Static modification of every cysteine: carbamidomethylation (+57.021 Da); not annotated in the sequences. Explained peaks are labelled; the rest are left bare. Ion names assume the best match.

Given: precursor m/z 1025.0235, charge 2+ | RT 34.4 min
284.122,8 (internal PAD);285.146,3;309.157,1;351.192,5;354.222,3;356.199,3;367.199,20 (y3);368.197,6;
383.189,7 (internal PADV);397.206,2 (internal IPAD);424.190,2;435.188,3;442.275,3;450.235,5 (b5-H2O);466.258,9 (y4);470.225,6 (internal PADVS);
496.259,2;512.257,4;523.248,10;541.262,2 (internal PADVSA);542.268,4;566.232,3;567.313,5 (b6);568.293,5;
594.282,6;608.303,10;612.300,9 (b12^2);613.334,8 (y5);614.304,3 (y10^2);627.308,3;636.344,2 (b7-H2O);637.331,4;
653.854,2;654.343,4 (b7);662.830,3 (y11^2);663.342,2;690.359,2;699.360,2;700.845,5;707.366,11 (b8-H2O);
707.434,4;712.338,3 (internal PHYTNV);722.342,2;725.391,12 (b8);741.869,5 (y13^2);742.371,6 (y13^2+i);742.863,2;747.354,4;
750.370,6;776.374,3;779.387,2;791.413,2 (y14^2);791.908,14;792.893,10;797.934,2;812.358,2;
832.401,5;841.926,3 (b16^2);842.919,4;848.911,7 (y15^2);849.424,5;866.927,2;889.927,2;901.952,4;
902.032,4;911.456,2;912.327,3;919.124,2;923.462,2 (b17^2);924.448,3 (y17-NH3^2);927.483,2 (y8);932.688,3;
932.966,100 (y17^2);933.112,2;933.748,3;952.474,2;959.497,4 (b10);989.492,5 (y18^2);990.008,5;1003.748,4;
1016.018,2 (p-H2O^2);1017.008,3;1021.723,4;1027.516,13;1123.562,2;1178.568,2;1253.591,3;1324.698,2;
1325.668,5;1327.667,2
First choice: AIPADVSAPHYTNVFVYGK
Probability correct: 0.99
Modified residues: none; Molecular formula: C96H141N23O27; Matched intensity: 52%; Backbone bonds with an ion: 15 of 18; Neutral mass: 2048.032 Da

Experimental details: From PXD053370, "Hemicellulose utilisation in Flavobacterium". Origin (species): Flavobacterium sp. F52. The sample: strain: DSM2064 (UW101); material: whole cells; medium: minimal A medium with glucose. Proteins were subjected to digestion with trypsin. Note that the instrument was Orbitrap Fusion.